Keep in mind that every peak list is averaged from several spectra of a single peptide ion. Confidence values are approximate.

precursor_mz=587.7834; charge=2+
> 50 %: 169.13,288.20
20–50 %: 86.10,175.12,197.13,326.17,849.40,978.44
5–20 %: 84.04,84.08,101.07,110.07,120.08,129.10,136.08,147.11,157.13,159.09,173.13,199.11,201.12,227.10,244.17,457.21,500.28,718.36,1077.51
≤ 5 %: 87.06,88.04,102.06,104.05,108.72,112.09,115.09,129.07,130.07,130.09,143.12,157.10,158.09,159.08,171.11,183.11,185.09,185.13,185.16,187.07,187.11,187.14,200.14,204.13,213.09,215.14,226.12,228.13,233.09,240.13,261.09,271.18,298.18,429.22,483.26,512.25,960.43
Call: PVEMMSPDLR (confidence 99%)
Modifications: none
Formula: C49H83N13O16S2
Calculated monoisotopic mass: 1173.5522 Da
Share of listed intensity explained: 71%
Bonds covered: 7 of 9
Taxon: Escherichia coli
Order taken from the database: M5-S6, P7-D8
Identified fragments:
- 84.04: Imm-E-H2O
- 86.10: Imm-L/I
- 88.04: Imm-D
- 102.06: Imm-E
- 104.05: Imm-M
- 112.09: Imm-R-NH3
- 157.10: int. SP-CO
- 158.09: y1-NH3
- 169.13: a2
- 175.12: y1
- 185.09: int. SP
- 197.13: b2
- 213.09: int. PD
- 233.09: int. EM-CO
- 261.09: int. EM
- 271.18: y2-NH3
- 288.20: y2
- 298.18: a3
- 326.17: b3
- 429.22: a4
- 457.21: b4
- 483.26: y4-NH3
- 500.28: y4
- 718.36: y6
- 849.40: y7
- 960.43: y8-H2O
- 978.44: y8
- 1077.51: y9

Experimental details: Species: Escherichia coli. MS2 fragmentation method: HCD.